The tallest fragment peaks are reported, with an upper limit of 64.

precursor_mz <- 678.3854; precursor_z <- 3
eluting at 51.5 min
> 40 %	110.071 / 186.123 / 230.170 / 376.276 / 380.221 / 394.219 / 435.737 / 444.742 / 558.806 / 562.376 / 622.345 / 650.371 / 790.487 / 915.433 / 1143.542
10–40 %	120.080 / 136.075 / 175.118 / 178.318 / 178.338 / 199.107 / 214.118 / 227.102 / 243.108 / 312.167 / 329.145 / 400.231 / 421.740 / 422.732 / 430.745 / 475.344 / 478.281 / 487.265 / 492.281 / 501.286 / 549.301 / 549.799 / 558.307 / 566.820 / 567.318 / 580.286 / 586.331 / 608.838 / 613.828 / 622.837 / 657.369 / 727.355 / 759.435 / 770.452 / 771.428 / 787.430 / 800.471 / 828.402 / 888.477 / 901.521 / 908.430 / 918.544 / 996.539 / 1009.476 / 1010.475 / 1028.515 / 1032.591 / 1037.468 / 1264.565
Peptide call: (tmt)-GYK(lac)HTLNQIDSVK(tmt)
Probability: 0.75
Lower-ranked matches: none close
Annotated peaks: 376.276 y1 +K(tmt), 475.344 y2 +V, 562.376 y3 +S, 790.487 y5 +ID, 918.544 y6 +Q, 1032.591 y7 +N, 650.371 b3 +(tmt)-GYK(lac), 787.430 b4 +H, 394.219 b4++, 888.477 b5 +T, 444.742 b5++, 501.286 b6++ +L, 558.307 b7++ +N, 901.521 y6-NH3, 435.737 b5-H2O++, 492.281 b6-H2O++, 549.301 b7-H2O++, 613.828 b8-NH3++, 759.435 a4, 243.108 internal NQ, 110.071 immonium H, 136.075 immonium Y, 230.170 intact tag, 549.799 b7-H2O++ isotope, 558.806 b7++ isotope

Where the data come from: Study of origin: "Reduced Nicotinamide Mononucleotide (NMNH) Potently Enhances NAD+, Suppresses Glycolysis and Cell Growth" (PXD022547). The sample comes from Homo sapiens. Sample details: material: cultured cells. The proteins were cleaved with trypsin. Fragmentation by HCD; spectra measured on Orbitrap Fusion Lumos.